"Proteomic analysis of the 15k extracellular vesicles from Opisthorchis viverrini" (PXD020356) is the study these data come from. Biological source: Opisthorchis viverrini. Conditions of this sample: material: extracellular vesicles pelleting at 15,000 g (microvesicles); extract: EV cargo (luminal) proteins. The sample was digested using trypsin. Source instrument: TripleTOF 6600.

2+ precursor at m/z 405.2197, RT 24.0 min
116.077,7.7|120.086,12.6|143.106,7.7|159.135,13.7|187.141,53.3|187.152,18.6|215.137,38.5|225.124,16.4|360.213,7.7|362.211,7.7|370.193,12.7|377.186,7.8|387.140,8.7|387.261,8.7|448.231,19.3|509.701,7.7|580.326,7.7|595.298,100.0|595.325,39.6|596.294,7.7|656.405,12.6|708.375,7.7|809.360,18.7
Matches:
1) TLFAMAR	high
PTMs: none; Calculated monoisotopic mass: 808.4265 Da; Precursor error: -2.1 ppm; Backbone bonds with an ion: 3 of 6; Order not shown by the fragments: A4-R7
Ions assigned: 595.298 (y5), 187.141 (a2), 215.137 (b2), 448.231 (y4), 362.211 (b3), 708.375 (y6)